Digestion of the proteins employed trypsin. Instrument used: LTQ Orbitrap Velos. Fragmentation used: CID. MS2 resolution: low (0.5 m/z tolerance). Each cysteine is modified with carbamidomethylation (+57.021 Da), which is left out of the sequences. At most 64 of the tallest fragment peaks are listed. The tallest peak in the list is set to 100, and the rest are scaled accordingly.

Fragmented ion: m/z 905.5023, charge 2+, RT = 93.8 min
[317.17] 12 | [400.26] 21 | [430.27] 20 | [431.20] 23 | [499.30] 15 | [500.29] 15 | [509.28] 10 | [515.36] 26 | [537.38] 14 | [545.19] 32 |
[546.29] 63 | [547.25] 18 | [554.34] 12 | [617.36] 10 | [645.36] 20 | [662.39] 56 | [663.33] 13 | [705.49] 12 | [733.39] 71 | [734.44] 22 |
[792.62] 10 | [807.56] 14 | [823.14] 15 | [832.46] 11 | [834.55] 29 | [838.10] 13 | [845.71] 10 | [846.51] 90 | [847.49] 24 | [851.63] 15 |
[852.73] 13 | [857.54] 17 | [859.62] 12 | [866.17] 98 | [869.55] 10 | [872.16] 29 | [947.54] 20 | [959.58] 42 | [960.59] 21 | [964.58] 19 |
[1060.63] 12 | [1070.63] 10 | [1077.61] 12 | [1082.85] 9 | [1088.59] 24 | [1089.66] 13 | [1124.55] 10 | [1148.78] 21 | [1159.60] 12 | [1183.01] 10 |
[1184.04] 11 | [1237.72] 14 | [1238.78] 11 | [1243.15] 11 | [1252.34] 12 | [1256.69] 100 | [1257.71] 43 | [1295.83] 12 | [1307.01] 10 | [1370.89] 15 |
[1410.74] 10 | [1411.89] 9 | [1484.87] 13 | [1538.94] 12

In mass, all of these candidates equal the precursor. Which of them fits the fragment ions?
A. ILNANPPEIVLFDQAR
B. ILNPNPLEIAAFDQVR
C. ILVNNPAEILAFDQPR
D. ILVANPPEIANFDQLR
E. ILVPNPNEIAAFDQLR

The answer is ILVNNPAEILAFDQPR, option C.

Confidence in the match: 90%
Marked peaks:
  400.26 y3 +QPR
  515.36 y4 +D
  662.39 y5 +F
  733.39 y6 +A
  846.51 y7 +L
  959.58 y8 +I
  1088.59 y9 +E
  545.19 y9^2
  1159.60 y10 +A
  1256.69 y11 +P
  1370.89 y12 +N
  1484.87 y13 +N
  792.62 y14^2 +V
  554.34 b5
  851.63 b8 +PAE
  964.58 b9 +I
  1077.61 b10 +L
  1148.78 b11 +A
  1295.83 b12 +F
  1410.74 b13 +D
  1538.94 b14 +Q
  645.36 y5-17
  1070.63 y9-18
  537.38 b5-17
  705.49 b7-17
  834.55 b8-17
  947.54 b9-17
  1060.63 b10-17
  663.33 y5 iso1
  734.44 y6 iso1
  847.49 y7 iso1
  960.59 y8 iso1
  1089.66 y9 iso1
  1257.71 y11 iso1
  1411.89 b13 iso1